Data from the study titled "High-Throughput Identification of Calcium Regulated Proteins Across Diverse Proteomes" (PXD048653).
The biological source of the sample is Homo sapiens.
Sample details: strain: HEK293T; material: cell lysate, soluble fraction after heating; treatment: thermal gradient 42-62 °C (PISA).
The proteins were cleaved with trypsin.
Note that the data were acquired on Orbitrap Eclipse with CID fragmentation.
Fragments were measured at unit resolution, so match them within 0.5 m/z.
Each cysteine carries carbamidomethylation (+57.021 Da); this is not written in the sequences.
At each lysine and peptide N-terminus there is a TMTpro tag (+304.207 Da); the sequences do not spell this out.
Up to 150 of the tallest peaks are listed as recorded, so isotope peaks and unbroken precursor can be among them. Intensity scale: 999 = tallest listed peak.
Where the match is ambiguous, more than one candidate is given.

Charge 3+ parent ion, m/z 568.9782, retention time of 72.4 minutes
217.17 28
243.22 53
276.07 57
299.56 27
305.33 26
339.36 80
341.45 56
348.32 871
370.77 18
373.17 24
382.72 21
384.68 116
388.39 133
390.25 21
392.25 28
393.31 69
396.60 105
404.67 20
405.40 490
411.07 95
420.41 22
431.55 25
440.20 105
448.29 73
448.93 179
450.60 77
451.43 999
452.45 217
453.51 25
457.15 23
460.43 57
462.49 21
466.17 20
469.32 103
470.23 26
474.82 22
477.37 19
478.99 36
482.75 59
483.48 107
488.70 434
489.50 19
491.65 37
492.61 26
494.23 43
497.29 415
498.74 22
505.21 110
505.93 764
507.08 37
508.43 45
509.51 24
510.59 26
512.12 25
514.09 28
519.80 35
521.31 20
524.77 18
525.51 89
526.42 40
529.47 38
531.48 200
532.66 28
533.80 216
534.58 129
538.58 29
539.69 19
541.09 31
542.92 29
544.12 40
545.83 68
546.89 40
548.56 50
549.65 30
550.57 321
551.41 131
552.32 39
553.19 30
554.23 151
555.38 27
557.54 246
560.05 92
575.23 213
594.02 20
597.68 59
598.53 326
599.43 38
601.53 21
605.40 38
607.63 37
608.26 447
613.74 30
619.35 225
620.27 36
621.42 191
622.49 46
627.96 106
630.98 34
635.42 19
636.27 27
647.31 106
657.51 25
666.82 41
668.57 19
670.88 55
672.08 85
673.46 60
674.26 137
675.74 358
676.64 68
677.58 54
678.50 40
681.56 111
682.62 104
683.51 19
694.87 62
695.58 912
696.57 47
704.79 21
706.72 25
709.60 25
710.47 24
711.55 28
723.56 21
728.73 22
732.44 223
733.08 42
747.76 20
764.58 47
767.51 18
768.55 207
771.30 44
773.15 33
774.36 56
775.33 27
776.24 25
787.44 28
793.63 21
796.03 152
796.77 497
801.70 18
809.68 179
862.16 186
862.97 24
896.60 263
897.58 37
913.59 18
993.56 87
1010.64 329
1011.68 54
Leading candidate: DSNFQNPFK - near certain, 99%
PTMs: only the fixed ones; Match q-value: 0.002; Source protein: Coiled-coil domain-containing protein 134 (CCDC134, Q9H6E4); Protein positions: 175-183; Species: Homo sapiens; Residues whose order the peaks leave open: S2-N3
Explained peaks: 451.43 is y1; 598.53 is y2; 695.58 is y3; 348.32 is y3^2; 809.68 is y4; 405.40 is y4^2; 469.32 is y5^2; 420.41 is b1; 621.42 is b3; 768.55 is b4; 384.68 is b4^2; 896.60 is b5; 448.93 is b5^2; 1010.64 is b6; 505.93 is b6^2; 627.96 is b8^2; 452.45 is y1 iso1; 599.43 is y2 iso1; 622.49 is b3 iso1; 696.57 is y3 iso1; 897.58 is b5 iso1; 1011.68 is b6 iso1